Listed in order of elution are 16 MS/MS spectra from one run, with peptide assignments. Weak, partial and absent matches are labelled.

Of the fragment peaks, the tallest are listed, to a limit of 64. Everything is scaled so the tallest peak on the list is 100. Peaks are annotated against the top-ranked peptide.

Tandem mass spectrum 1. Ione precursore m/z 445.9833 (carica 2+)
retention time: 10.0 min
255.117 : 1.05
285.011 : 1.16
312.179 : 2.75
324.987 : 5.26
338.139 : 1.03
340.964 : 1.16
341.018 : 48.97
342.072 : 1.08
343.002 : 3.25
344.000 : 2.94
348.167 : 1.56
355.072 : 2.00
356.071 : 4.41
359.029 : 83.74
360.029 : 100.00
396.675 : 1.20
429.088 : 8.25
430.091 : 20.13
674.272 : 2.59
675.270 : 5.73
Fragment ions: none made
Best match: unknown

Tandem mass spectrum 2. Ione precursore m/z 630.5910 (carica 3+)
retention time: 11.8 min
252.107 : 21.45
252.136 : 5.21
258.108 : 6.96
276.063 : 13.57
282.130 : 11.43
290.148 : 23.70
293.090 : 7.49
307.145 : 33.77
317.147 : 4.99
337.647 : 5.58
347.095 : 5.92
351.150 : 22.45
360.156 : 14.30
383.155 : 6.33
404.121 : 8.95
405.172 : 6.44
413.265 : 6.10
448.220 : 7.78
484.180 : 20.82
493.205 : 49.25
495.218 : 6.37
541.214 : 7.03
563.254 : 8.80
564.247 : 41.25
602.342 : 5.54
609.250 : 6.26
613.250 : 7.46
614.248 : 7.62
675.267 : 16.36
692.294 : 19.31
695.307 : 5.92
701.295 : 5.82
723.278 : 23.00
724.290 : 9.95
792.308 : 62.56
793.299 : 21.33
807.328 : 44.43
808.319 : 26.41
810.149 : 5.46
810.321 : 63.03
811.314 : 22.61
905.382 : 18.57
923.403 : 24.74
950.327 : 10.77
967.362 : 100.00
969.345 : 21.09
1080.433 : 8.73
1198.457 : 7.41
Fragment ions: none made
Best match: none found

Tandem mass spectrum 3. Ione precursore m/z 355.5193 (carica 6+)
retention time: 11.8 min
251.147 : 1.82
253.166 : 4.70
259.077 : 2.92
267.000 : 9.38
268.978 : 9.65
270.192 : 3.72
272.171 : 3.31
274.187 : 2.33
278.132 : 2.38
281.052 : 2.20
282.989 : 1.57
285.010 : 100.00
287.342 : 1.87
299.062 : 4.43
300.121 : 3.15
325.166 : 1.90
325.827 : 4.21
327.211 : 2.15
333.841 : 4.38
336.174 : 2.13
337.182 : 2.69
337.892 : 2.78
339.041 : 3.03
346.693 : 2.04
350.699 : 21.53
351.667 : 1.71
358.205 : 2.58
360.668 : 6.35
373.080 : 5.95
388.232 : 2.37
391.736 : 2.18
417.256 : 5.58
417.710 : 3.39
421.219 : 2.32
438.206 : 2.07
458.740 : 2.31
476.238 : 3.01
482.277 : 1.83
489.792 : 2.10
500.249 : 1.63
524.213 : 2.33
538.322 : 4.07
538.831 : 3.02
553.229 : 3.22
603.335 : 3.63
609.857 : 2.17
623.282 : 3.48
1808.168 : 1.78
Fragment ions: none made
Best match: no peptide assigned

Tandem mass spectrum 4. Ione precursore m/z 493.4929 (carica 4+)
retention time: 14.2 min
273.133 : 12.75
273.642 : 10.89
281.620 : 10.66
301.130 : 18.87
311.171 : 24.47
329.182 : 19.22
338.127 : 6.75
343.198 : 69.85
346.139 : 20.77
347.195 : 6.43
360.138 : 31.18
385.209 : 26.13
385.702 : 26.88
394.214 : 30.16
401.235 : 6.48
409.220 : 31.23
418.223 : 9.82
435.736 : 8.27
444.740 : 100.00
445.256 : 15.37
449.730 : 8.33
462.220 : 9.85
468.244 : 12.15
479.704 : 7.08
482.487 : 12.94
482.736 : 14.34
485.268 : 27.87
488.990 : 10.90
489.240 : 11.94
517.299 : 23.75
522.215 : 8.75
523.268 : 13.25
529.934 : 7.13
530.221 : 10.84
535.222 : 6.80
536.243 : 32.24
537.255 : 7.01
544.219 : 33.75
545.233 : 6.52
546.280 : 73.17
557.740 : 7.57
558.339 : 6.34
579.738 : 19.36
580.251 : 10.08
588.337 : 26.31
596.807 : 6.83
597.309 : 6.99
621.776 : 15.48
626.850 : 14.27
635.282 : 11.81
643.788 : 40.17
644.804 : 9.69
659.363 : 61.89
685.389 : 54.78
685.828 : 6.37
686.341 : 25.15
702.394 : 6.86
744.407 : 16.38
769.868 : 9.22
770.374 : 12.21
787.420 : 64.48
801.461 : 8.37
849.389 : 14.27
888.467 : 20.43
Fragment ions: none made
Best match: unassigned

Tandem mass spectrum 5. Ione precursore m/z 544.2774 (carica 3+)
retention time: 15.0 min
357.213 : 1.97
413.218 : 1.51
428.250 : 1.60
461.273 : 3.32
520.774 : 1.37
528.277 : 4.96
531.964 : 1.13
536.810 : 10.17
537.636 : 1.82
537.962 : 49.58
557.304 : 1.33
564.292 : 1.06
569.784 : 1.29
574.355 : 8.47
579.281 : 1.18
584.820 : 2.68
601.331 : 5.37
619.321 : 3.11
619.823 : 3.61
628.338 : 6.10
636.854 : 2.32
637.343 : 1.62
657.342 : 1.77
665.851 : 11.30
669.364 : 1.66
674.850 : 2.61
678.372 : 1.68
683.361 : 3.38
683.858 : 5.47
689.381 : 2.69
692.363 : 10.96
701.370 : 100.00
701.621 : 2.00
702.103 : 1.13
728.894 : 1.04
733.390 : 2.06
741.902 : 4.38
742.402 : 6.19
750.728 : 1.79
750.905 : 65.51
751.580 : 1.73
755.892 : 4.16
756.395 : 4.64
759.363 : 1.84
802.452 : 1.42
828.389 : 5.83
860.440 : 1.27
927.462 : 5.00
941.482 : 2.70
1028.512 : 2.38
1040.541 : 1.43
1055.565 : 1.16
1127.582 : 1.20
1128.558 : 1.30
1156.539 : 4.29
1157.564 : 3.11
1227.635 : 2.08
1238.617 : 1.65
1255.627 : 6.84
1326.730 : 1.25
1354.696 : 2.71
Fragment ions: none made
Best match: not identified

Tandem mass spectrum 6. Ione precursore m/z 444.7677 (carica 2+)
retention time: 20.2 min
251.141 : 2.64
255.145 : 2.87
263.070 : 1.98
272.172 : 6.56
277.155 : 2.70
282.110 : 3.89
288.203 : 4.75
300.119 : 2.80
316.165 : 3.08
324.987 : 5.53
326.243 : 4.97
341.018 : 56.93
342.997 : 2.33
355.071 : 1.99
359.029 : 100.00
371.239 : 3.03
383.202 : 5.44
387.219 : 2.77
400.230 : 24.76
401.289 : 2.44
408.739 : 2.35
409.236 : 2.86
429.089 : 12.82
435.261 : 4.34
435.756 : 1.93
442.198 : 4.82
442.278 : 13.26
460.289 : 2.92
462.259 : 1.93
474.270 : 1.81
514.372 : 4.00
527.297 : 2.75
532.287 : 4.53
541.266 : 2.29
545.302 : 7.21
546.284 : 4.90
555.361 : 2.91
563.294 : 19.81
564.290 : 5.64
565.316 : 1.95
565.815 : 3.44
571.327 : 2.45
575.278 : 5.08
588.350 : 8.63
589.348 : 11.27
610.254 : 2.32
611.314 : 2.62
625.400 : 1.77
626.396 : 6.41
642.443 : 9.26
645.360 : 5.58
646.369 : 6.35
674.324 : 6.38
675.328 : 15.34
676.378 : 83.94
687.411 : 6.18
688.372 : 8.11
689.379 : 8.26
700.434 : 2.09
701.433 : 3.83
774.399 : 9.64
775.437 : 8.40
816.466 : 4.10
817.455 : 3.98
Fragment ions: y3 400.230, y4 563.294, y5 676.378, b3 326.243, y3-NH3 383.202
Best match: LVLYPQR - likely, 70%

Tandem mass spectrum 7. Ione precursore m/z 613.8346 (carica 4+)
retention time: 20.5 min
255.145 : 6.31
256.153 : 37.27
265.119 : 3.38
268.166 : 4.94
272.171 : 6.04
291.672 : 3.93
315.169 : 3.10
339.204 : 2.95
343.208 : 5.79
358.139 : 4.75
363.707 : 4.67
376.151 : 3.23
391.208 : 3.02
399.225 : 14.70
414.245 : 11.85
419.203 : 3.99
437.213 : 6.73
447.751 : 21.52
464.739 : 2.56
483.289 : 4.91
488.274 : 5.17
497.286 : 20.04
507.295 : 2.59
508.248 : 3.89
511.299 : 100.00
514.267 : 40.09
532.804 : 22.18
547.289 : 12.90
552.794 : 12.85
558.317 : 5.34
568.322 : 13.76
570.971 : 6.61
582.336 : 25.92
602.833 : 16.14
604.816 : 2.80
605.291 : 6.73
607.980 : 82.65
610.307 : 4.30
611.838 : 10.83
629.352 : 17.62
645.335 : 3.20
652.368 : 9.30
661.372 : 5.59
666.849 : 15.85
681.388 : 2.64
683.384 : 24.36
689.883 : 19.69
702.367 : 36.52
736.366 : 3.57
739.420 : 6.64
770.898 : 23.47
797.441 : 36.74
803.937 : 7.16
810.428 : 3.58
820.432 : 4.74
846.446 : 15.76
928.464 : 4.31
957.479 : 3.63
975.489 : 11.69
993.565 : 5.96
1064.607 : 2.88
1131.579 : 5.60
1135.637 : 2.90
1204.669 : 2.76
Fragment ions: none made
Best match: unidentified

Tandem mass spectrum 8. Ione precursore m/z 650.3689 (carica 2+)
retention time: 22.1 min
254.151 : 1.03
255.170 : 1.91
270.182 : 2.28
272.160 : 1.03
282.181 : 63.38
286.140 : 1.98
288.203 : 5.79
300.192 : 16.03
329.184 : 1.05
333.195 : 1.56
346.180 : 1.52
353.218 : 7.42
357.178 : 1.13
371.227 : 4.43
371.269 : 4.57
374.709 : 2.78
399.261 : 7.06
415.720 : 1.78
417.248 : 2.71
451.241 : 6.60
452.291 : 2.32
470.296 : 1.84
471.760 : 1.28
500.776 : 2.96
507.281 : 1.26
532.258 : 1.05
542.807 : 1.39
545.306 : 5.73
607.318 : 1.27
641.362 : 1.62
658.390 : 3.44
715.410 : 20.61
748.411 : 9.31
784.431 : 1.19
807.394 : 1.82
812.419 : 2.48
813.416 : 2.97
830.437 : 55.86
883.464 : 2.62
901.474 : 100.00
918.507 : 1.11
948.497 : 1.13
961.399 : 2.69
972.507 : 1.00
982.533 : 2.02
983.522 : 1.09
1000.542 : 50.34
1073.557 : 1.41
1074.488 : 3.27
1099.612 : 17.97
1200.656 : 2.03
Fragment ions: y7 830.437, y7(2+) 415.720, y8 901.474, y8(2+) 451.241, y9 1000.542, y9(2+) 500.776, y10 1099.612, b3 300.192, b4 399.261, b5 470.296, y7-H2O 812.419, y7-NH3 813.416, y8-H2O 883.464, y9-H2O 982.533, y9-NH3 983.522, b3-H2O 282.181, b5-H2O 452.291, a4 371.269, parent-H2O(2+) 641.362, int(VVA) 270.182
Best match: LSVVAEQLANQK - toss-up, 45%; or LVSVAEQLANQK - long shot, 5%
The peaks leave doubt about the order of one residue pair.
Likely interfering peptide: VTVVANGIQEIR/2 at m/z 649.88, with y2 288.203, y3 417.248, y4 545.306, y5 658.390, y6 715.410

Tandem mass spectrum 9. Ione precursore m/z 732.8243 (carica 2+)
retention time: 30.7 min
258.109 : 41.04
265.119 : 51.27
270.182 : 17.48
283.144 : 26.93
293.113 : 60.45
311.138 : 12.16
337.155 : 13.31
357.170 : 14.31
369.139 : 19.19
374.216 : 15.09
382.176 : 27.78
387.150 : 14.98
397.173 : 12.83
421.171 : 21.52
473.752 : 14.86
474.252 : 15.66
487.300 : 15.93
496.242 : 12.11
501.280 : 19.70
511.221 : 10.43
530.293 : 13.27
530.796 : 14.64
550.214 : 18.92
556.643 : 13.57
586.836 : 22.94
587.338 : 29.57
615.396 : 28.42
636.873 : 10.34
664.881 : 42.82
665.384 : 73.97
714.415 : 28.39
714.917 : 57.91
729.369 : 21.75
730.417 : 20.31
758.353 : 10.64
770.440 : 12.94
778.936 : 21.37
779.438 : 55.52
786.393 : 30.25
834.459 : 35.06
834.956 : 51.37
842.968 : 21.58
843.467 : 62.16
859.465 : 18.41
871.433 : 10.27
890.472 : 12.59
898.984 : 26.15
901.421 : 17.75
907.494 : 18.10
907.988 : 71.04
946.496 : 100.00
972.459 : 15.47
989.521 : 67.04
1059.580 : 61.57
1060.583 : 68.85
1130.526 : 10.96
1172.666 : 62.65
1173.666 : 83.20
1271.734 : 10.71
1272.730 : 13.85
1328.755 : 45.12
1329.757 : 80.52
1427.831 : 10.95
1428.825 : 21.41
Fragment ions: none made
Best match: no peptide assigned
Some peaks fit a peptide that may have been co-isolated: AFYEQEVGVLISEDKLQAR/3 at m/z 732.38, with y3 374.216, b3 382.176, y4 487.300, b4 511.221, y5 615.396, y6 730.417, y7 859.465, y8 946.496, y9 1059.580, y10 1172.666, y11 1271.734, y12 1328.755, y13 1427.831

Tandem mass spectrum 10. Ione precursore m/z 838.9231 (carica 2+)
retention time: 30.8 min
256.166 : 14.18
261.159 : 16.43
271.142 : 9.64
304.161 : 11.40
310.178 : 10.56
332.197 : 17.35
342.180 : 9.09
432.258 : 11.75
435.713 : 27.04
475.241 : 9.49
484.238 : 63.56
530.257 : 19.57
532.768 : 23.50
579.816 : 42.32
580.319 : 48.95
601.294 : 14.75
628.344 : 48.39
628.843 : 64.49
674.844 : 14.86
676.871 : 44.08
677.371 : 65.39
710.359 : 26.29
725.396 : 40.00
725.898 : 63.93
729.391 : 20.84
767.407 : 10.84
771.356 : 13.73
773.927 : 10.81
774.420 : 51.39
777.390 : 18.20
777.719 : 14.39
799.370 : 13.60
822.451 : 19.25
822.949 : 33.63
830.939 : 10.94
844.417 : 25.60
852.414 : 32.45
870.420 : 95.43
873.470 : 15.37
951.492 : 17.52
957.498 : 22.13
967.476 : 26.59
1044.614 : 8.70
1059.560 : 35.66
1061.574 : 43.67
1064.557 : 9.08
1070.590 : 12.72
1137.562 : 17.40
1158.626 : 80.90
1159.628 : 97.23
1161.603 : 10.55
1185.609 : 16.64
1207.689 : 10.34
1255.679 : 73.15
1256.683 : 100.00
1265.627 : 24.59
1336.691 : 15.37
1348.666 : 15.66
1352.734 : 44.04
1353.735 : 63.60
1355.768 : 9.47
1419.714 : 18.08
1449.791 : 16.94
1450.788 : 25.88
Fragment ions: none made
Best match: no confident match
Some peaks fit a peptide that may have been co-isolated: VVGLDGEEAPPPPPPPAQGITAFTR/3 at m/z 838.43, with b3 256.166, b9 870.420, b10 967.476, y10 1061.574, y11 1158.626, y12 1255.679, y13 1352.734, y14 1449.791

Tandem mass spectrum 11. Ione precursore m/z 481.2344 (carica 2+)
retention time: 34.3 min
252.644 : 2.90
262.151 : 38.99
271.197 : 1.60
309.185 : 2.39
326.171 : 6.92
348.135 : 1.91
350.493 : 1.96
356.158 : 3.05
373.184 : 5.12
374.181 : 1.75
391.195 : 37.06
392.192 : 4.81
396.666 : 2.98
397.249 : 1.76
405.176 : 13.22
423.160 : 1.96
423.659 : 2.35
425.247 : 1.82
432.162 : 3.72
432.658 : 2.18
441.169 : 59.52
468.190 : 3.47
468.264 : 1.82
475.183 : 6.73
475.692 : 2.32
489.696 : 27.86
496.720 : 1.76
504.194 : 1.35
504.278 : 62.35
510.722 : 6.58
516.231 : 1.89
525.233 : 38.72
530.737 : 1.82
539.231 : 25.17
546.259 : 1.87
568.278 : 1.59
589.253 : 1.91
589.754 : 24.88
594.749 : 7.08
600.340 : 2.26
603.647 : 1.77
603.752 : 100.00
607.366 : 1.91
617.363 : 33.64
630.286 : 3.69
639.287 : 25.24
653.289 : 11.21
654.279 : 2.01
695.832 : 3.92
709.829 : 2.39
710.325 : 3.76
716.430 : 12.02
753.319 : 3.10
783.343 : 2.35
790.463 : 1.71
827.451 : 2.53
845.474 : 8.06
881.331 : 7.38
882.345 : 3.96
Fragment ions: none made
Best match: no peptide assigned

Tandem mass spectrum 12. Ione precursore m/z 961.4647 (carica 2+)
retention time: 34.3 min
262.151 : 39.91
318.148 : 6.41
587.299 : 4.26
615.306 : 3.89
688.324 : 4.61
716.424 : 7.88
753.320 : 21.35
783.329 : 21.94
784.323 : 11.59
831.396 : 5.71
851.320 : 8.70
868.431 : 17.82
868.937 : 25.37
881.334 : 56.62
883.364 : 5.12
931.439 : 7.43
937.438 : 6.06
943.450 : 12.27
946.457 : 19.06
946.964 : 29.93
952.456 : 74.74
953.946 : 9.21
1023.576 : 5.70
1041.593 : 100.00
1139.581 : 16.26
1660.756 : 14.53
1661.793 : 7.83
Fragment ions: none made
Best match: unassigned

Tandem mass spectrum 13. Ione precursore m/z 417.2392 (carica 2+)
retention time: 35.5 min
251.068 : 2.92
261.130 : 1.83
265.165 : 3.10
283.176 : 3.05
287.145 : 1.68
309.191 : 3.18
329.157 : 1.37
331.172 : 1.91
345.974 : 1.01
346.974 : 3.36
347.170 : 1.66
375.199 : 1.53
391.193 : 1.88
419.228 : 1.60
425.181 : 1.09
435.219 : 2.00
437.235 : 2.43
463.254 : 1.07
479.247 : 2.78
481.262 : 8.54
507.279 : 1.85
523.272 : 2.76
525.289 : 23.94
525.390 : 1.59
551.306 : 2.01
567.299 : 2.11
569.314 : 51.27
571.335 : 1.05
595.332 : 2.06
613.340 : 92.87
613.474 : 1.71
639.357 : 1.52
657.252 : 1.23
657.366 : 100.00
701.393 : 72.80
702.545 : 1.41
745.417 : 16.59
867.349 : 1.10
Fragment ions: none made
Best match: no confident match

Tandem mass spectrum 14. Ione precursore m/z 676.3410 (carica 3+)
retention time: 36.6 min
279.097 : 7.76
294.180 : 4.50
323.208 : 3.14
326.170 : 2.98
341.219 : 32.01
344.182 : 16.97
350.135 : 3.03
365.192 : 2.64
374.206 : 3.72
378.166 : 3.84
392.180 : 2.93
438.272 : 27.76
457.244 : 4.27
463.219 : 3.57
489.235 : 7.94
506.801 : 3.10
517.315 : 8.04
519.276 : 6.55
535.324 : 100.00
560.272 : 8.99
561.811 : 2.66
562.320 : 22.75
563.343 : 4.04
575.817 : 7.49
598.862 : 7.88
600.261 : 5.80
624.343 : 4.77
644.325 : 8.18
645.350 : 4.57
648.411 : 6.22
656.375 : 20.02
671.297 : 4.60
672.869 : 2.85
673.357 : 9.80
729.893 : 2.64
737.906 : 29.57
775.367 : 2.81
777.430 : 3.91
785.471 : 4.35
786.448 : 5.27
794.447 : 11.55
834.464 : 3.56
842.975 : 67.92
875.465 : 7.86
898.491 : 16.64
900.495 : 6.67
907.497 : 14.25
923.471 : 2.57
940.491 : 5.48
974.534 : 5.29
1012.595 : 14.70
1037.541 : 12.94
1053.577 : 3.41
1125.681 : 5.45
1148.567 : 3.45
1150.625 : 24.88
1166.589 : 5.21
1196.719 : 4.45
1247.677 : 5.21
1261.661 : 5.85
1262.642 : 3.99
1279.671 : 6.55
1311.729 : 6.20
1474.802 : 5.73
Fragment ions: y6 644.325, y7 775.367, b9 923.471
Best match: VGAPPESWVVMVMPPDSTK - toss-up, 50%; or FAPSLRM[Oxidation]TLFSDAADRGR - long shot, 10%
More than one peptide fits the precursor and some of the fragments.
Likely interfering peptide: TLEPLYDAIINHIPPPPK/3 at m/z 676.71, with y3 341.219, b3 344.182, y4 438.272, y5 535.324, y6 648.411, y7 785.471, y9 1012.595, y10 1125.681, y11 1196.719, y13 1474.802

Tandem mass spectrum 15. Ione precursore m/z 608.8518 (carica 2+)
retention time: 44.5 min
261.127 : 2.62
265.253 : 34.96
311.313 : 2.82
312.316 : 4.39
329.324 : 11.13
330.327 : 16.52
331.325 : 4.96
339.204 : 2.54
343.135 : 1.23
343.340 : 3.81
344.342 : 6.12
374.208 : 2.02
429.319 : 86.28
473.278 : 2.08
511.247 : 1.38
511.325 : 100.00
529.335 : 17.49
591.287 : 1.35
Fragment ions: none made
Best match: no peptide assigned

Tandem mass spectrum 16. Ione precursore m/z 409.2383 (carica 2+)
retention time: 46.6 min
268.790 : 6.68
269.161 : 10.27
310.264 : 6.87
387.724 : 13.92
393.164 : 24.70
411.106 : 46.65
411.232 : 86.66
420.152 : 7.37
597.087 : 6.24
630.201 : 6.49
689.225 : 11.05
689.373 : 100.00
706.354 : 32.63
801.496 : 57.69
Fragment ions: none made
Best match: no reliable match

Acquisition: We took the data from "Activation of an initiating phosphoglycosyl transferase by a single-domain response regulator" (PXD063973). The sample was prepared from Myxococcus xanthus DK 1622. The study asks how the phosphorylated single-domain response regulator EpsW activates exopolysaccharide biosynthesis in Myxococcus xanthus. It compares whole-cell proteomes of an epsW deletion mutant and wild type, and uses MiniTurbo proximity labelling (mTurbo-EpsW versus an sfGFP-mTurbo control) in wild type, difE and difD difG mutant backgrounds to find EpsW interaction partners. Sample conditions: strain: DK1622 background; material: cells. Peptides were produced with trypsin as the protease. MS/MS on Orbitrap Exploris 480, fragmentation by HCD.